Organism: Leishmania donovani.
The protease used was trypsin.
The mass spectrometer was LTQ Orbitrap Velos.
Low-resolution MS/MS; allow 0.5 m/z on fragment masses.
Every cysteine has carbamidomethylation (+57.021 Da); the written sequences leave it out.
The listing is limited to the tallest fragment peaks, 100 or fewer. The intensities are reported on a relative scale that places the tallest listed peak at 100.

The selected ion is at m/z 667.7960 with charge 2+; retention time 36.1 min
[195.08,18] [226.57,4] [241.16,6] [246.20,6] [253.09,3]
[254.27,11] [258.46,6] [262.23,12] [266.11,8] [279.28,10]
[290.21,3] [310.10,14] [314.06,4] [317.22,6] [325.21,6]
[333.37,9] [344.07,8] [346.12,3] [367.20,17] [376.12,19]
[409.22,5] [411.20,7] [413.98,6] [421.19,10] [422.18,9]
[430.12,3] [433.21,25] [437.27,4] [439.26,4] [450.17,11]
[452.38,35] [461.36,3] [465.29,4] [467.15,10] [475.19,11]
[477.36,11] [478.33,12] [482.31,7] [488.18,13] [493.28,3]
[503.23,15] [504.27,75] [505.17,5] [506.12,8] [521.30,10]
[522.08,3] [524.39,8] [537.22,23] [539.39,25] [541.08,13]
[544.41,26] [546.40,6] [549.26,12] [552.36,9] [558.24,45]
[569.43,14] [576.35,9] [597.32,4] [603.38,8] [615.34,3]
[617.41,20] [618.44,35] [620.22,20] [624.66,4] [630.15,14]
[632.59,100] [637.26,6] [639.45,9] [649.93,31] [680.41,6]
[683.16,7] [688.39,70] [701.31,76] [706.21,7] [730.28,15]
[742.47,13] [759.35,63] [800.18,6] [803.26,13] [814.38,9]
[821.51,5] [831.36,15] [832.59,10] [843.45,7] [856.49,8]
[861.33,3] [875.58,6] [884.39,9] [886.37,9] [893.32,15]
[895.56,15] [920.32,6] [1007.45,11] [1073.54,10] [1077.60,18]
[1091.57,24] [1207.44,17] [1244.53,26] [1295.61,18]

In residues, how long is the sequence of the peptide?
It contains 14 residues.

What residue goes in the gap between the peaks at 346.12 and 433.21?
The difference is 87.09, which corresponds to serine (S), residue mass 87.03.

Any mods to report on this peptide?
Negative.

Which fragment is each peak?
504.27 -> y6 | 688.39 -> y8 | 759.35 -> y9 | 558.24 -> b5-H2O | 433.21 -> y5 | 1091.57 -> y12 | 617.41 -> y7 | 831.36 -> b8 | 630.15 -> b6-NH3 | 1073.54 -> y12-H2O | 884.39 -> b9-H2O | 814.38 -> b8-NH3 | 856.49 -> y10-H2O | 546.40 -> y12 2+ | 505.17 -> y6 isotope | 346.12 -> y4

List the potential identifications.
QDGCDAAIASGGGR
Certainty: confident, 99%